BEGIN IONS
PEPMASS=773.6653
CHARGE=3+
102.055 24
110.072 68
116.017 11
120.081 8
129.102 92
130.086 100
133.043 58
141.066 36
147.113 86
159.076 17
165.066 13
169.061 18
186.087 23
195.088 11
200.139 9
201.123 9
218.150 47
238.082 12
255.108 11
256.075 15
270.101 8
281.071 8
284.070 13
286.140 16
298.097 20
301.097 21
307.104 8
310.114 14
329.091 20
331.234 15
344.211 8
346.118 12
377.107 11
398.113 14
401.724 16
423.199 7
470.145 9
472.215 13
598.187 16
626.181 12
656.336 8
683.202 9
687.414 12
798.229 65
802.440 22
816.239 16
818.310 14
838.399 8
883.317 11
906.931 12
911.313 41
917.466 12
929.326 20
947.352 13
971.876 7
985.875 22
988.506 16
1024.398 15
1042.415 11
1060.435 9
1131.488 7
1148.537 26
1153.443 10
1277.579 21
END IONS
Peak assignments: 147.113: y1, 218.150: y2, 331.234: y3, 687.414: y6, 344.211: y6(2+), 802.440: y7, 401.724: y7(2+), 917.466: y8, 988.506: y9, 1148.537: y10, 1277.579: y11, 838.399: y15(2+), 906.931: y16(2+), 816.239: b6, 929.326: b7, 1042.415: b8, 129.102: y1-H2O, 130.086: y1-NH3, 200.139: y2-H2O, 201.123: y2-NH3, 329.091: b2-H2O, 626.181: b4-H2O, 683.202: b5-H2O, 798.229: b6-H2O, 911.313: b7-H2O, 1024.398: b8-H2O, 1153.443: b9-H2O, 985.875: b16-H2O(2+), 159.076: a1, 195.088: HG internal, 270.101: C(+57.02)H-CO internal, 286.140: GDL internal, 298.097: C(+57.02)H internal, 310.114: HGD internal, 423.199: HGDL internal, 470.145: C(+57.02)HGD internal, 472.215: DRAE internal, 102.055: immonium E, 110.072: immonium H, 133.043: immonium C(cam)
Top hit: (+57.02)-EC(+57.02)C(+57.02)HGDLLEC(+57.02)ADDRAELAK
Reliability: favoured
Other contenders: E(+57.02)C(+57.02)C(+57.02)HGDLLEC(+57.02)ADDRAELAK - outside chance
Species: Rattus norvegicus
Precursor neutral mass: 2317.974 Da

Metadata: This sample is of Rattus norvegicus origin. The digest was prepared with trypsin.